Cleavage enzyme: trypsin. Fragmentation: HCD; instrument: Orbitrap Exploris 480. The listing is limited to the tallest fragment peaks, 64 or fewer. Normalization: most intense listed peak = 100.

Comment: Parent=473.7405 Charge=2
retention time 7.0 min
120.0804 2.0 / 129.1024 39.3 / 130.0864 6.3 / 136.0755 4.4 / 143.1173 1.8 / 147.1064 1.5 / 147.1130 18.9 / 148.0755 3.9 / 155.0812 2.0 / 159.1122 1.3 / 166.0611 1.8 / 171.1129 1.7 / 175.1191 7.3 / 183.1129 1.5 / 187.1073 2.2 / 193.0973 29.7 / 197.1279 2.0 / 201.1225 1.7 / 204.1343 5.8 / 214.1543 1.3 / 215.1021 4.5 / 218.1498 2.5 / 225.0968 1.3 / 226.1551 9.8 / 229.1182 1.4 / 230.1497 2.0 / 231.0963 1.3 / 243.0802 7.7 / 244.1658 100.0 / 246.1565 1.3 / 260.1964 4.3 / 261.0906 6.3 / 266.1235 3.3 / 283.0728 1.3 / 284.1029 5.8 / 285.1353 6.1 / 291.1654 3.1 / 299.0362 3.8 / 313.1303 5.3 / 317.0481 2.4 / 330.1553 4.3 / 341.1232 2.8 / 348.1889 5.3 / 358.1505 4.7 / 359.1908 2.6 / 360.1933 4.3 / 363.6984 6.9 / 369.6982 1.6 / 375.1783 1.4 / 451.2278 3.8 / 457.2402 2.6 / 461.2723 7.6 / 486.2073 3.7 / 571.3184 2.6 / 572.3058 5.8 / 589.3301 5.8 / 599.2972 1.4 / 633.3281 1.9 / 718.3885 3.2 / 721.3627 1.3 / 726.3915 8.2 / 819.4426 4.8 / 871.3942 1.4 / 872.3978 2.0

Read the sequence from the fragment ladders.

The precursor sits at m/z 473.7405 with charge 2+, so the neutral mass is 945.466 Da.

y ladder, starting at 19.018 for water plus a proton, read from the C-terminus:
y1 147.1130: +128.0952 = K
y2 204.1343: +57.0213 = G
y3 291.1654: +87.0311 = S
y4 348.1889: +57.0235 = G
y5 461.2723: +113.0834 = L/I
y6 589.3301: +128.0578 = Q
y7 726.3915: +137.0614 = H
What remains between the final y ion and the whole peptide (MH+)? 220.08 = Y with the terminal +57.02

In the b series, reading runs from the N-terminus and begins at a proton (1.007):
b ion 358.1505: +357.1432 = unidentified residues
b ion 486.2073: +128.0568 = Q
b ion 599.2972: +113.0899 = L/I

The assignment is [Carbamidomethyl]-YHQIGSGK, and calculation gives its mass as 945.467 Da. These steps cannot tell L from I.

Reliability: probable
Peak annotations: 129.1024 = y1-H2O; 130.0864 = y1-NH3; 136.0755 = immonium Y; 147.1130 = y1; 187.1073 = y2-NH3; 193.0973 = a1; 204.1343 = y2; 291.1654 = y3; 330.1553 = a2; 348.1889 = y4; 358.1505 = b2; 363.6984 = y7²⁺; 461.2723 = y5; 486.2073 = b3; 571.3184 = y6-H2O; 572.3058 = y6-NH3; 589.3301 = y6; 599.2972 = b4; 726.3915 = y7